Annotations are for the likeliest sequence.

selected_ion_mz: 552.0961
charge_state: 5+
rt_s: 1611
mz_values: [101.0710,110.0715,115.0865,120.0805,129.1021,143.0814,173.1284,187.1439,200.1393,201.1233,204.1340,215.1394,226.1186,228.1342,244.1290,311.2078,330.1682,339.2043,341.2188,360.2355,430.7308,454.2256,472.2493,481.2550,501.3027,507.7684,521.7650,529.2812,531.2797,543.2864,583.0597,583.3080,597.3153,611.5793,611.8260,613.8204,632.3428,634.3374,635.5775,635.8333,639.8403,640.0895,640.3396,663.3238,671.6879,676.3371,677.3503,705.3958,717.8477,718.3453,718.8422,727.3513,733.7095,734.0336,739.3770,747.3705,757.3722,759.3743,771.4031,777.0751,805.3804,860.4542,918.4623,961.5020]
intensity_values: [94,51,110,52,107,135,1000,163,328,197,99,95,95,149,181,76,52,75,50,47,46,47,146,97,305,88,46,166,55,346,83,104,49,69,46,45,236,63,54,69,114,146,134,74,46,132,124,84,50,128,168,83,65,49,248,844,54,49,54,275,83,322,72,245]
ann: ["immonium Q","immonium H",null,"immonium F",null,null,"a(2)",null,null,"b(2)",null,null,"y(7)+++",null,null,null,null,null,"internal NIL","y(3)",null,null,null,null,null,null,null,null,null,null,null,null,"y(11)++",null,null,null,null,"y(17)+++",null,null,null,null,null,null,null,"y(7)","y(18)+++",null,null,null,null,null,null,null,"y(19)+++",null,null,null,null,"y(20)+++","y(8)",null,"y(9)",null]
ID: TVNILWEKQSNHLFKLEGSGDGKR, 0.90
Modified residues: none
Molecular formula: C122H194N36O37
Precursor mass error: +1.3 ppm
Matched intensity: 29%
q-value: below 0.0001
Source protein: Glycoside hydrolase family 2 sugar binding (Amuc_0290, B2UMS6)
Residues: 107-130
Species: Akkermansia muciniphila
Order not fixed by the main ion series: T1-V2, N3-I4, K8-L13, F14-K15, G18-D21, G22-R24
Likely co-fragmented peptide: AATLDMPSLGK [z=2] - 143.08 b(2); 204.13 y(2); 244.13 b(3); 501.30 y(5); 632.34 y(6); 747.37 y(7); 860.45 y(8); 961.50 y(9)

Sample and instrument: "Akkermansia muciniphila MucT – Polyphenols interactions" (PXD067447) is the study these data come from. Sample from Akkermansia muciniphila ATCC BAA-835. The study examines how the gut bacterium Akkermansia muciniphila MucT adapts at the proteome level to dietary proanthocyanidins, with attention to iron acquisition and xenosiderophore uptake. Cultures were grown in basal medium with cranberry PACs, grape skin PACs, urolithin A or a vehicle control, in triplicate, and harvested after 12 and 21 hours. The enzyme used for digestion was trypsin. Acquisition: HCD on Orbitrap Exploris 480.